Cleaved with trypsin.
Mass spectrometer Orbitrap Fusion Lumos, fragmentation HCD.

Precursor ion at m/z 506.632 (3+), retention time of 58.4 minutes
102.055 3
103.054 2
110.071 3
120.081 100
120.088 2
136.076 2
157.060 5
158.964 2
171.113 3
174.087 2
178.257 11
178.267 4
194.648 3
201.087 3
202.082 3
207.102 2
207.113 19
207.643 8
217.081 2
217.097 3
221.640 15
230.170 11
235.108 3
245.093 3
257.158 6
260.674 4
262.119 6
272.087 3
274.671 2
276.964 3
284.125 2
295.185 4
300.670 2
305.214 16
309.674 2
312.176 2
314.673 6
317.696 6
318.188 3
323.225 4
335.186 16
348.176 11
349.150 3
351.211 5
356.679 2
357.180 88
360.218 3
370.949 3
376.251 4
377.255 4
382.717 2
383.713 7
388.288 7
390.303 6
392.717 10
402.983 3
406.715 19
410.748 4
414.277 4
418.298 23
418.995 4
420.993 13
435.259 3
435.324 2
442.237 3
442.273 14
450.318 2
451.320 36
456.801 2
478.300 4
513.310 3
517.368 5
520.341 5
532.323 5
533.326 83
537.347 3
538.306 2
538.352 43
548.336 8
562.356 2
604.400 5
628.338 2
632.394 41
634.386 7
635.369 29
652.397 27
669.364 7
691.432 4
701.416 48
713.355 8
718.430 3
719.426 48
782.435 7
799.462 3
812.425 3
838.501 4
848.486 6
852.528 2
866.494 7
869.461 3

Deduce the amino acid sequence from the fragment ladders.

For the precursor at m/z 506.632 in charge state 3+, the neutral mass is 1516.874 Da.

From the C-terminus, the y series, with water plus one proton (19.018) as its origin:
y1 451.320: +432.302 = K(+304.21)
y2 538.352: +87.032 = S
y3 652.397: +114.045 = N
y4 799.462: +147.065 = F
Intact peptide (MH+) less the final y ion: 718.42 = a gap (residues unknown)

b series (read from the N-terminus; start 1.007, a proton):
b1 418.298: +417.291 = L/I with the terminal +304.21
b2 533.326: +115.028 = D
b3 632.394: +99.068 = V
b4 719.426: +87.032 = S
b5 866.494: +147.068 = F
Subtracting water and the last b ion from MH+: 633.38 = a gap (residues unknown)

The peptide assignment is [TMTpro]-IDVSFNSK[TMTpro], for which the calculated mass is 1516.875 Da. Telling L from I takes more than these masses.

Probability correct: 99%
Fragment matches: y1 451.320; y2 538.352; y3 652.397; y4 799.462; b1 418.298; b2 533.326; b3 632.394; b4 719.426; b5 866.494; y2-H2O 520.341; y2-H2O++ 260.674; y3-H2O 634.386; y3-NH3 635.369; y3-H2O++ 317.696; y3-NH3++ 318.188; y4-NH3 782.435; b4-H2O 701.416; b5-H2O 848.486; a1 390.303; a3 604.400; a4 691.432; a5 838.501; NS-CO internal 174.087; NS internal 202.082; SF-CO internal 207.113; SF-H2O internal 217.097; SF internal 235.108; FN internal 262.119; SFN internal 349.150; immonium F 120.081; intact tag 305.214